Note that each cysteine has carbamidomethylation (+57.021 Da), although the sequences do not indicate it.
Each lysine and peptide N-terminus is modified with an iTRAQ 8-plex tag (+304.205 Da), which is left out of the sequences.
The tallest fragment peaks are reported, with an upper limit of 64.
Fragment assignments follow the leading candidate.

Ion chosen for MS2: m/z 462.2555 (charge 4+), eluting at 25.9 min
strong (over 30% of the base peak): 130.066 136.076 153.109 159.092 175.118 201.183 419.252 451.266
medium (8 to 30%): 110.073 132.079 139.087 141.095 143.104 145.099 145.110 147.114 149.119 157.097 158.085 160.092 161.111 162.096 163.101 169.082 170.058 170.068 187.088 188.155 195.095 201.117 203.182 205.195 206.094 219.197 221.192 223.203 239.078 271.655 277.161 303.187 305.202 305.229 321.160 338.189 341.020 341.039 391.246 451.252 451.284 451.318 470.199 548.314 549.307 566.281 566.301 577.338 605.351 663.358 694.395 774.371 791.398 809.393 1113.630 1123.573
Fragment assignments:
- 175.12: y1
- 338.19: y2
- 451.27: y3
- 566.30: y4
- 1113.63: y6
- 419.25: b1
- 321.16: y2-NH3
- 548.31: y6-H2O^2+
- 577.34: a2
- 136.08: imm(Y)
- 159.09: imm(W)
Peptide: NWQDKDIYR, 0.99
Mods: only the fixed ones
Chemical formula: C69[13C]14H128N22[15N]2O23
Theoretical neutral mass: 1844.9995 Da
Bond coverage: 6 of 8
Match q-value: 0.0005
Taxon: Felis catus

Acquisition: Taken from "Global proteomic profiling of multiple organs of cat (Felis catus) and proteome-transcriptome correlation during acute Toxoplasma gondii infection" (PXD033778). Source species: Felis catus. Recorded for this sample: time: 7 days post-infection. Peptides were produced with trypsin as the protease. Instrument of acquisition: TripleTOF 5600.